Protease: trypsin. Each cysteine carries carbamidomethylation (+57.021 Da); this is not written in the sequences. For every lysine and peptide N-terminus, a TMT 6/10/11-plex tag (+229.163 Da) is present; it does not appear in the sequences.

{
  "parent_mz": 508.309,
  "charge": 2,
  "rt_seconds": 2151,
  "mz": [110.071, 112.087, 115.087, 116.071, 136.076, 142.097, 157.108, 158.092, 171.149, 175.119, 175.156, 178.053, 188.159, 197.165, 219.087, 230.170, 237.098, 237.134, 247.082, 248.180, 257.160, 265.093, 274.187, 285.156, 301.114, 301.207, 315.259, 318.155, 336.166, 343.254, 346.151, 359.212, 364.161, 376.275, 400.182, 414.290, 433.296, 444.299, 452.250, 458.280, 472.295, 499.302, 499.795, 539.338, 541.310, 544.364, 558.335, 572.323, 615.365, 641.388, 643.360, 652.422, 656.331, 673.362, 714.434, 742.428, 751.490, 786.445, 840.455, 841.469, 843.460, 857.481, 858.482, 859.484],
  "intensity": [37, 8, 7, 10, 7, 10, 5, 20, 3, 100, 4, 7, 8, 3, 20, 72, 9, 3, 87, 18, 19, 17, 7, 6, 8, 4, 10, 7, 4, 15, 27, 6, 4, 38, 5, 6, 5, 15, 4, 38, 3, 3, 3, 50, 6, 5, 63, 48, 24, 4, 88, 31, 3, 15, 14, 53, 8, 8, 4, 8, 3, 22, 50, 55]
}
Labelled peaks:
112.087 imm R-17
157.108 y1-18
158.092 y1-17
175.119 y1
230.170 tag ion
257.160 y2-17
274.187 y2
285.156 NAV internal
301.114 DNA internal
315.259 a1
343.254 b1
400.182 DNAV internal
458.280 b2
499.302 parent-18^2+
499.795 parent-17^2+
541.310 y5-17
558.335 y5
572.323 b3
615.365 a4
643.360 b4
656.331 y6-17
673.362 y6
714.434 a5
742.428 b5
Sequence: IDNAVVR - 99%
Modifications: only the fixed ones
Formula: C41[13C]4H79N12[15N]O13
Theoretical neutral mass: 1014.6025 Da
Share of listed intensity explained: 50%
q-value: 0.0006
Measured neutral mass: 1014.603 Da
Stretches of unproven order: none